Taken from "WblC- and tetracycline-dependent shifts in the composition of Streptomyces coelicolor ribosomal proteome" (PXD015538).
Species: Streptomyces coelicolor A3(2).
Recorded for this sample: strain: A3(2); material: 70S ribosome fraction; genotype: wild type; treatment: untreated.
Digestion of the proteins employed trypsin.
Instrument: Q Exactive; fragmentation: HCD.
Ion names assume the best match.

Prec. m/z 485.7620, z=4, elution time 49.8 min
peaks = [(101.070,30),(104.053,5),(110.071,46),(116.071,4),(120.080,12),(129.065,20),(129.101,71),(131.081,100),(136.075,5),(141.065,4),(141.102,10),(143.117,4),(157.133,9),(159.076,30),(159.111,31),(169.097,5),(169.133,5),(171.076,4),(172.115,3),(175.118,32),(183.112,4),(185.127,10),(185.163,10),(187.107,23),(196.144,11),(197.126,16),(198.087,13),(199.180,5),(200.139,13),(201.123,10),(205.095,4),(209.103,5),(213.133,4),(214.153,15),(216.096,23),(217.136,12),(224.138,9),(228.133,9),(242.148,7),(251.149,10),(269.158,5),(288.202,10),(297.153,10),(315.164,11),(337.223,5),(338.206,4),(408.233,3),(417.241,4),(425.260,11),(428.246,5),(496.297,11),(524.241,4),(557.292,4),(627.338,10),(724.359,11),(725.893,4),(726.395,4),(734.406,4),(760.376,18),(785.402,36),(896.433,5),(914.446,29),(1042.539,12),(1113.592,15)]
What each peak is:
175.118,y1+
288.202,y2+
425.260,y3+
213.133,y3++
496.297,y4+
627.338,y5+
785.402,y7+
914.446,y8+
1042.539,y9+
1113.592,y10+
557.292,y10++
734.406,y13++
159.076,b2+
216.096,b3+
408.233,y3-NH3+
896.433,y8-H2O+
725.893,y13-NH3++
141.065,b2-H2O+
198.087,b3-H2O+
131.081,a2+
129.065,int AG
157.133,int LA-CO
159.111,int SV-CO
169.097,int SV-H2O
185.127,int LA
187.107,int SV
200.139,int AK
209.103,int AH
214.153,int QL-CO
228.133,int VQ
242.148,int QL
251.149,int HL
297.153,int SVQ-H2O
315.164,int SVQ
428.246,int SVQL
101.070,imm. Q
104.053,imm. M
110.071,imm. H
726.395,y13-NH3++ isotope
Putative IDs:
1) SAGASVQLLAKEGTMAHLR	99%
Mass error: -6.2 ppm
Explained intensity: 72%
Bond coverage: 12 of 18
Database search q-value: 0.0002
Protein: Large ribosomal subunit protein uL2 (rplB, Q9L0D7)
Measured neutral mass: 1939.019 Da